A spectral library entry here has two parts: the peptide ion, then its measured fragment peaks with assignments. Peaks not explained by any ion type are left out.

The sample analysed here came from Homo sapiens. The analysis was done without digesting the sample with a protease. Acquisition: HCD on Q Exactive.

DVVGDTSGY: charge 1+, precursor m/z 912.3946
* 182.081	17 "y(1)"
* 187.108	38 "a(2)"
* 189.087	16 "TS internal"
* 215.103	100 "b(2)"
* 217.082	18 "DT internal"
* 239.102	25 "y(2)"
* 272.124	64 "VGD internal"
* 274.103	46 "GDT internal"
* 314.171	42 "b(3)"
* 326.135	35 "y(3)"
* 361.135	20 "GDTS internal"
* 371.192	22 "b(4)"
* 373.172	42 "VGDT internal"
* 409.172	10 "y(4)-H2O"
* 427.182	23 "y(4)"
* 486.219	23 "b(5)"
* 569.256	18 "b(6)-H2O"
* 581.219	24 "y(6)-H2O"
* 587.267	43 "b(6)"
* 599.228	19 "y(6)"
* 656.288	18 "b(7)-H2O"
* 680.287	16 "y(7)-H2O"
* 698.298	44 "y(7)"
* 713.309	12 "b(8)-H2O"
Est. probability: 99%